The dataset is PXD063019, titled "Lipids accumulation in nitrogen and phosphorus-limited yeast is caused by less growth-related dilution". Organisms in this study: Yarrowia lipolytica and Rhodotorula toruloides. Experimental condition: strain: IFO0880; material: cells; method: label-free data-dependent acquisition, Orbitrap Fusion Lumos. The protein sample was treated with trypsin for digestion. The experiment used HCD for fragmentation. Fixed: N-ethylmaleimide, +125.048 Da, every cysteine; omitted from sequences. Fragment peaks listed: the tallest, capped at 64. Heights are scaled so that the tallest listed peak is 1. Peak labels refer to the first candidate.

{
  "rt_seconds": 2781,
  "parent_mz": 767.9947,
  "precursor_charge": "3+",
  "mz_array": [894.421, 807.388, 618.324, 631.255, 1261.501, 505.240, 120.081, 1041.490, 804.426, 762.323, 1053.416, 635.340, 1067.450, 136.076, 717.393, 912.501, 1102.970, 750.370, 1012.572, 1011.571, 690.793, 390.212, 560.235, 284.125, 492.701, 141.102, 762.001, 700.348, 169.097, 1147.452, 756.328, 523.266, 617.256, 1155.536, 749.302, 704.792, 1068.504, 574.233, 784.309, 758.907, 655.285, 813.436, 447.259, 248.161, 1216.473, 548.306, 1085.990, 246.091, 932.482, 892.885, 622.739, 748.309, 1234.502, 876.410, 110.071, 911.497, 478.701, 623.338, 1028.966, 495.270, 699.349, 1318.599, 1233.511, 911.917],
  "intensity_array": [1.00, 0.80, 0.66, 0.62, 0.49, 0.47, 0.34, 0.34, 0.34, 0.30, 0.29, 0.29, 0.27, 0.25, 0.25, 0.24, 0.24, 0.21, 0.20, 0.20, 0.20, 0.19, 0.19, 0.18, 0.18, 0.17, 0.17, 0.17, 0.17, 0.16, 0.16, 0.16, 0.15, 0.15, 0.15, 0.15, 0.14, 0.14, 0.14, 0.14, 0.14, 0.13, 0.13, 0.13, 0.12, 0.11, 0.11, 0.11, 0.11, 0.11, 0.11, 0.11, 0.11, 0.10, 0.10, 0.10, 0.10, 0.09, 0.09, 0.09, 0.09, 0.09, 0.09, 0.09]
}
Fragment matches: 248.161 -> y(2); 447.259 -> y(4); 548.306 -> y(5); 635.340 -> y(6); 750.370 -> y(7); 807.388 -> y(8); 894.421 -> y(9); 1041.490 -> y(10); 1155.536 -> y(11); 1318.599 -> y(12); 892.885 -> y(15)^2; 1067.450 -> y(18)^2; 1102.970 -> y(19)^2; 169.097 -> b(2); 284.125 -> b(3); 655.285 -> b(6); 756.328 -> b(7); 492.701 -> b(8)^2; 1147.452 -> b(9); 574.233 -> b(9)^2; 1261.501 -> b(10); 631.255 -> b(10)^2; 704.792 -> b(11)^2; 748.309 -> b(12)^2; 876.410 -> y(9)-18; 622.739 -> b(10)-17^2; 141.102 -> a(2); 1233.511 -> a(10); 762.001 -> precursor-18^3; 762.323 -> precursor-17^3; 110.071 -> imm H; 120.081 -> imm F; 136.076 -> imm Y
Putative peptide: PADAYHTCYNFSGDSTAQTK
Match confidence: 99%
Modifications: only the fixed ones
Calculated monoisotopic mass: 2300.9644 Da
Precursor error: -0.9 ppm
Share of listed intensity explained: 59%
Bond coverage: 16 of 19
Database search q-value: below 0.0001
Stretches of unproven order: A4-Y5, A17-Q18, T19-K20